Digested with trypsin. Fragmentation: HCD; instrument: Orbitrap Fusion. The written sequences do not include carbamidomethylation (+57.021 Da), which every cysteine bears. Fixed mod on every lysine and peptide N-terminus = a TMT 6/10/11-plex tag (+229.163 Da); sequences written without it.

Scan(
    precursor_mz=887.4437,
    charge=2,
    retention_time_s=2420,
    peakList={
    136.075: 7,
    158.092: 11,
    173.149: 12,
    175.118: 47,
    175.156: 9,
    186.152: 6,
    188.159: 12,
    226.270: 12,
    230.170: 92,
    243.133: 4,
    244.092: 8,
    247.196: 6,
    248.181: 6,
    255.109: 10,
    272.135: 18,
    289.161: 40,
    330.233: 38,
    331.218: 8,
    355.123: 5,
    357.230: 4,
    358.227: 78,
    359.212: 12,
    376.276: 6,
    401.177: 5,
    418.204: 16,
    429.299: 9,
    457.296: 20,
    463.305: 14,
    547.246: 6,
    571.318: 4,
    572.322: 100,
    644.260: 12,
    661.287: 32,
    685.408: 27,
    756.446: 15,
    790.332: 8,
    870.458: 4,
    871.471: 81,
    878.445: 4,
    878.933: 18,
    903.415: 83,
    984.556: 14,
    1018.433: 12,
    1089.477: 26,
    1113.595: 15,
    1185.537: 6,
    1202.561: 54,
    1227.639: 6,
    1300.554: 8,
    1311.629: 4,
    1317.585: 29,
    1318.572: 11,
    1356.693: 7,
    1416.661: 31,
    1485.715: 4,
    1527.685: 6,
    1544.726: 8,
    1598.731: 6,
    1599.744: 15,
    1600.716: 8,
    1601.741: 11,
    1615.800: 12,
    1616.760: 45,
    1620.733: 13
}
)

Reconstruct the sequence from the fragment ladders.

Precursor at m/z 887.4437 and 2+, hence neutral mass 1772.873 Da.

y series, reading in from the C-terminus, initial value water plus a proton (19.018):
y1 175.118: +156.100 = R
y2 289.161: +114.043 = N
y3 418.204: +129.043 = E
y4 547.246: +129.042 = E
y5 661.287: +114.041 = N
y6 790.332: +129.045 = E
y7 903.415: +113.083 = L/I
y8 1018.433: +115.018 = D
y9 1089.477: +71.044 = A
y10 1202.561: +113.084 = L/I
y11 1317.585: +115.024 = D
y12 1416.661: +99.076 = V
Intact peptide (MH+) less the final y ion: 357.22 = Q with the terminal +229.16

The b series goes from the N-terminus, and its starting value is a proton (1.007):
b1 358.227: +357.220 = Q with the terminal +229.16
b2 457.296: +99.069 = V
b3 572.322: +115.026 = D
b4 685.408: +113.086 = L/I
b5 756.446: +71.038 = A
b6 871.471: +115.025 = D
b7 984.556: +113.085 = L/I
b8 1113.595: +129.039 = E
b9 1227.639: +114.044 = N
b10 1356.693: +129.054 = E
Subtract the last b ion from the whole peptide (MH+, less water): 399.18 = unidentified residues

With a calculated mass of 1772.874 Da, QVDIADIENEENR is the matched peptide. Telling L from I takes more than these masses.

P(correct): 99%
What each peak is: y1 (175.118), y2 (289.161), y3 (418.204), y4 (547.246), y5 (661.287), y6 (790.332), y7 (903.415), y8 (1018.433), y9 (1089.477), y10 (1202.561), y11 (1317.585), y12 (1416.661), b1 (358.227), b2 (457.296), b3 (572.322), b4 (685.408), b5 (756.446), b6 (871.471), b7 (984.556), b8 (1113.595), b9 (1227.639), b10 (1356.693), b11 (1485.715), y1-NH3 (158.092), y2-NH3 (272.135), y3-NH3 (401.177), y5-NH3 (644.260), y10-NH3 (1185.537), y11-NH3 (1300.554), a1 (330.233), a2 (429.299), p-H2O^2 (878.445), p-NH3^2 (878.933), int. IE (243.133), int. EN (244.092), intact tag (230.170)